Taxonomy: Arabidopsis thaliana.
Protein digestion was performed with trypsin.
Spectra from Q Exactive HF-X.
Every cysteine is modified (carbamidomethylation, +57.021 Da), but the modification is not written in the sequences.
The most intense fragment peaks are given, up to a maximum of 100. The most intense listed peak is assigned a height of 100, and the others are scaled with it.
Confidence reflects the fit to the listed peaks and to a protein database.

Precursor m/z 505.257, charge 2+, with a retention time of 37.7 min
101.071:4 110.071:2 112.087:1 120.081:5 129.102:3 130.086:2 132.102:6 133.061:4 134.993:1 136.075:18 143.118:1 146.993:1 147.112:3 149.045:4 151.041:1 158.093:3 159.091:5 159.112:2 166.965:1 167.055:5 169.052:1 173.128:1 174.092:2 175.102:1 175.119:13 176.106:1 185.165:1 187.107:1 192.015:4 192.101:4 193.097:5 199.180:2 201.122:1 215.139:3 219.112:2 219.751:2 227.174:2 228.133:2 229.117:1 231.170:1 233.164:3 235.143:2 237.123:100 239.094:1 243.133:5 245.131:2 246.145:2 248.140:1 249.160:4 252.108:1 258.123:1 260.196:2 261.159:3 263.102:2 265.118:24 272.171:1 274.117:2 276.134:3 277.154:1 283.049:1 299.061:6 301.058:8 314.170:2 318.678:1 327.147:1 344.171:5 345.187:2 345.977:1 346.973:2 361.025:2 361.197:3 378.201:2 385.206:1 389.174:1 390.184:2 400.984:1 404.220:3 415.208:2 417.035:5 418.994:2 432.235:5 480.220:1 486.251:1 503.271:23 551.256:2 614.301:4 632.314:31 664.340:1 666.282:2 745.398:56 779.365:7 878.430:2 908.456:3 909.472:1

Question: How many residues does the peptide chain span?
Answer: 8 residues.

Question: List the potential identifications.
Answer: TYLEAAWR (firm, 99%)

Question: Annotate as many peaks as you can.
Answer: y1 at 175.119; y2 at 361.197; y3 at 432.235; y4 at 503.271; y5 at 632.314; y6 at 745.398; y7 at 908.456; b2 at 265.118; b3 at 378.201; y1-NH3 at 158.093; y2-NH3 at 344.171; y3-NH3 at 415.208; y5-H2O at 614.301; a2 at 237.123; int(LE-CO) at 215.139; int(LE) at 243.133; int(YL-CO) at 249.160; int(AW) at 258.123; int(YL) at 277.154; int(LEA) at 314.170; int(LEAA) at 385.206; immonium R-NH3 at 112.087; immonium Y at 136.075; immonium W at 159.091

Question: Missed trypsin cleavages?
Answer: No, none.

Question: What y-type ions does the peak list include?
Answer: y1, y2, y3, y4, y5, y6 and y7.

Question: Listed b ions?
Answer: b2 and b3.